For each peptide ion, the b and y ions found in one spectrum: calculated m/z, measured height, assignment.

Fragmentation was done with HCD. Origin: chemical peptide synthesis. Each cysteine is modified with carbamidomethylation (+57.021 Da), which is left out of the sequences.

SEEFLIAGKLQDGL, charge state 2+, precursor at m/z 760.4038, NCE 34
132.102 : 7 "y1" / 189.123 : 10 "y2"
217.082 : 90 "b2" / 304.150 : 4 "y3"
346.124 : 100 "b3" / 432.209 : 14 "y4"
493.193 : 39 "b4" / 545.293 : 10 "y5"
606.277 : 20 "b5" / 673.388 : 10 "y6"
719.361 : 3 "b6" / 730.409 : 42 "y7"
790.398 : 1 "b7" / 801.446 : 53 "y8"
847.420 : 1 "b8" / 914.531 : 28 "y9"
975.515 : 1 "b9" / 1027.615 : 11 "y10"
1088.599 : 3 "b10" / 1174.683 : 3 "y11"
1216.657 : 1 "b11" / 1303.726 : 1 "y12"
1331.684 : 1 "b12" / 1388.706 : 1 "b13"

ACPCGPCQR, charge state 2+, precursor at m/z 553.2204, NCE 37
175.119 : 10 "y1" / 232.075 : 15 "b2"
389.160 : 4 "y6^2" / 437.687 : 23 "y7^2"
560.261 : 12 "y4" / 617.282 : 44 "y5"
777.313 : 33 "y6" / 874.366 : 100 "y7"

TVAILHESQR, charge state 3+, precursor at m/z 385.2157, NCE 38
175.119 : 54 "y1" / 201.123 : 17 "b2"
272.160 : 2 "b3" / 303.178 : 8 "y2"
328.659 : 94 "y5^2" / 385.201 : 11 "y6^2"
390.210 : 61 "y3" / 441.743 : 1 "y7^2"
477.262 : 2 "y8^2" / 519.252 : 100 "y4"
656.311 : 75 "y5" / 769.395 : 48 "y6"
882.479 : 4 "y7" / 953.516 : 1 "y8"

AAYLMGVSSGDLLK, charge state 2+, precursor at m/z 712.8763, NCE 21
143.081 : 1 "b2" / 147.113 : 6 "y1"
260.197 : 4 "y2" / 306.145 : 36 "b3"
373.281 : 2 "y3" / 419.229 : 39 "b4"
488.308 : 2 "y4" / 503.766 : 2 "y10^2"
545.329 : 9 "y5" / 550.269 : 30 "b5"
560.308 : 5 "y11^2" / 607.291 : 10 "b6"
632.361 : 13 "y6" / 641.839 : 19 "y12^2"
677.358 : 1 "y13^2" / 706.359 : 21 "b7"
719.393 : 49 "y7" / 793.391 : 6 "b8"
818.462 : 15 "y8" / 875.483 : 100 "y9"
880.423 : 1 "b9" / 937.445 : 1 "b10"
1006.524 : 63 "y10" / 1052.472 : 2 "b11"
1119.608 : 16 "y11" / 1165.556 : 2 "b12"
1278.640 : 3 "b13" / 1282.671 : 2 "y12"